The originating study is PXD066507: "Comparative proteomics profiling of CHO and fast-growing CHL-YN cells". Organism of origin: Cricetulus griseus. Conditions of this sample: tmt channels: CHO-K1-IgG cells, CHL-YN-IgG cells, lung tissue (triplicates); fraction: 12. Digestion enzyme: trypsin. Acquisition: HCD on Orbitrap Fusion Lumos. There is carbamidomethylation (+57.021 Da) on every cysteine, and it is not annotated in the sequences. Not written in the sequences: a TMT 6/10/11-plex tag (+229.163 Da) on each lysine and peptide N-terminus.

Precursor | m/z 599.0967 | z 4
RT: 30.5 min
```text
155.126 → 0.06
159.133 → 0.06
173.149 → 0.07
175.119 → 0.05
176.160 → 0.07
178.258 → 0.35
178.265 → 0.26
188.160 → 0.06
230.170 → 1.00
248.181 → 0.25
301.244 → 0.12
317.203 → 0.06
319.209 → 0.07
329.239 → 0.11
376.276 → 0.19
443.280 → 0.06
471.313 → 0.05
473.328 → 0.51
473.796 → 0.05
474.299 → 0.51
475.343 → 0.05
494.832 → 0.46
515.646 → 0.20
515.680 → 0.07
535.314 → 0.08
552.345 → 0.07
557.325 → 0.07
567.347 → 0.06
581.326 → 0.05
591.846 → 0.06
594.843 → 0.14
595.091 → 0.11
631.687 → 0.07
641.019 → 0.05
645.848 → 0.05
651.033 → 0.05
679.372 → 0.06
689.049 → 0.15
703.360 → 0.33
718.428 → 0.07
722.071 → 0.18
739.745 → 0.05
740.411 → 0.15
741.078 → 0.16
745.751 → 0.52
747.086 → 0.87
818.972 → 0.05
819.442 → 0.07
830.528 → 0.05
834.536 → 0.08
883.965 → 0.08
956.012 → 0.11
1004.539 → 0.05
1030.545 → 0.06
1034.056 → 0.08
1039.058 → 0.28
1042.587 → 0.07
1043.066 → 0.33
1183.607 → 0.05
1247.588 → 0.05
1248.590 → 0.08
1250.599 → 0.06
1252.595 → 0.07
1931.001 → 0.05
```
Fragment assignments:
  376.276 y1 +K
  473.328 y2 +P
  494.832 y5 2+ +ASK
  552.345 y6 2+ +D
  651.033 y11 3+
  689.049 y12 3+ +N
  329.239 b1 +V
  443.280 b2 +N
  557.325 b3 +N
  581.326 b6 2+ +SCK
  645.848 b7 2+ +E
  703.360 b8 2+ +D
  641.019 b11 3+ +ASK
  301.244 a1
  594.843 parent-NH3 4+
  230.170 whole tag
  595.091 parent-NH3 4+ 13C
Leading candidate: VNNSCKEDASKPK
Estimated probability: 0.99
Modifications: only the fixed ones; Formula: C91[13C]16H181N23[15N]4O31S; Mass error: +0.9 ppm; Bond coverage: 8 of 12; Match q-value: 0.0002; Order not shown by the fragments: S4-K6, A9-K11